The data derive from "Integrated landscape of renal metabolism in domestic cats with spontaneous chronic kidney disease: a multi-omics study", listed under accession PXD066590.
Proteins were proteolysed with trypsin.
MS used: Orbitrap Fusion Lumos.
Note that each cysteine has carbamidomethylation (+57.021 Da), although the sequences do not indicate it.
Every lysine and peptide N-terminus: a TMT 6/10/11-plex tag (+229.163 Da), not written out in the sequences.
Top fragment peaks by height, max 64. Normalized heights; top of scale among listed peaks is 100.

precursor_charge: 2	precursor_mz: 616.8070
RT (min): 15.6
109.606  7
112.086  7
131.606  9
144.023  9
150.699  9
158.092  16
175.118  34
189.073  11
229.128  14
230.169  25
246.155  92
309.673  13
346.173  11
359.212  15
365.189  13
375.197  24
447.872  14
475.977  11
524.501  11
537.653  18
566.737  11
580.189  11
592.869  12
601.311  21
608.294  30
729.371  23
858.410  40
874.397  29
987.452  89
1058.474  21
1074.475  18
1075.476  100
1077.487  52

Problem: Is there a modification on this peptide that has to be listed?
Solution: No modification to report.

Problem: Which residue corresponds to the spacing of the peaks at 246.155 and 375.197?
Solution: A residue mass of 129.043, that of glutamate (E), matches the observed gap of 129.042.

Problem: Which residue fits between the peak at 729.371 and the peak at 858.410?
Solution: Observed 129.039, residue mass 129.043, matched to glutamate (E).

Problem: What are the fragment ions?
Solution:
175.118 → y1 +R
246.155 → y2 +A
375.197 → y3 +E
874.397 → y7
359.212 → b1 +E
601.311 → b3 +NQ
729.371 → b4 +Q
858.410 → b5 +E
987.452 → b6 +E
158.092 → y1-NH3
229.128 → y2-NH3
608.294 → prec-NH3^2+
112.086 → immonium R-NH3
230.169 → intact tag

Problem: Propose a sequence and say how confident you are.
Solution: ENQQEEAR, probability 99%